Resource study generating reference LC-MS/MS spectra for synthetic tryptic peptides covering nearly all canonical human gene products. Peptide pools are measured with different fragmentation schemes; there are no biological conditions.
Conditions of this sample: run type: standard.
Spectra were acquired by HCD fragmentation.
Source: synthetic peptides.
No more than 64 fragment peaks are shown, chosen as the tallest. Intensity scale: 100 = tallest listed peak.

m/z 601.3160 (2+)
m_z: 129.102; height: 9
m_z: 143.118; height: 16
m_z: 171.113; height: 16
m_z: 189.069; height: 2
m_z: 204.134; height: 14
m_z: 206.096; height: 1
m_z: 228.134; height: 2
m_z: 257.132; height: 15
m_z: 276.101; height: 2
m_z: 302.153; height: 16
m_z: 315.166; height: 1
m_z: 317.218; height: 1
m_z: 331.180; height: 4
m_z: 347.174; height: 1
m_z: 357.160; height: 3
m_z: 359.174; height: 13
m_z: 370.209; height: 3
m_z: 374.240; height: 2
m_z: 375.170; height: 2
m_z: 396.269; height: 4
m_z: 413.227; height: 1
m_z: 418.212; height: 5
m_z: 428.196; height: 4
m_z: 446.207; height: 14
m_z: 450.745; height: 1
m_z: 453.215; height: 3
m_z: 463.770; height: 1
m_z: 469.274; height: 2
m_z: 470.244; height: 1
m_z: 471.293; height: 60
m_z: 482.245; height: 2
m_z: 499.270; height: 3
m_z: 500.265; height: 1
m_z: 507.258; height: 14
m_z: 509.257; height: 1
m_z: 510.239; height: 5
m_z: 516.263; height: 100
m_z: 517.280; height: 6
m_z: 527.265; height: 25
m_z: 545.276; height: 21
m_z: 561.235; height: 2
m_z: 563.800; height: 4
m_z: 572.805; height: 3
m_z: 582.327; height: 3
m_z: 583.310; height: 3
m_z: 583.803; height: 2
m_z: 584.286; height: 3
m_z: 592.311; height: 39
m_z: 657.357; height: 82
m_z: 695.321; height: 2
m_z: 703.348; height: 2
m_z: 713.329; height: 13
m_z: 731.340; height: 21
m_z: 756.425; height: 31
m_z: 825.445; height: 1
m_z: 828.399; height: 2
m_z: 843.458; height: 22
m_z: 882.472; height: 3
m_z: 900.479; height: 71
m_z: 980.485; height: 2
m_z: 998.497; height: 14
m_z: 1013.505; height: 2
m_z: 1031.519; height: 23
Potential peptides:
1. GLMGSVGEPGLKG (confidence 0.99)
Mods: none
Formula: C51H88N14O17S
Calculated mass: 1200.6173 Da
Mass error: +0.2 ppm
Bond coverage: 11 of 12
Stretches of unproven order: G7-E8
Peak assignments: 204.134 y2 | 317.218 y3 | 374.240 y4 | 471.293 y5 | 657.357 y7 | 756.425 y8 | 843.458 y9 | 900.479 y10 | 450.745 y10^2+ | 1031.519 y11 | 516.263 y11^2+ | 572.805 y12^2+ | 171.113 b2 | 302.153 b3 | 359.174 b4 | 446.207 b5 | 545.276 b6 | 731.340 b8 | 828.399 b9 | 998.497 b11 | 563.800 b12^2+ | 582.327 y6-H2O | 583.310 y6-NH3 | 825.445 y9-H2O | 413.227 y9-H2O^2+ | 882.472 y10-H2O | 1013.505 y11-H2O | 507.258 y11-H2O^2+ | 428.196 b5-H2O | 527.265 b6-H2O | 584.286 b7-H2O | 713.329 b8-H2O | 980.485 b11-H2O | 143.118 a2 | 331.180 a4 | 418.212 a5 | 517.280 a6 | 703.348 a8 | 592.311 precursor-H2O^2+ | 189.069 internal-MG | 276.101 internal-MGS | 375.170 internal-MGSV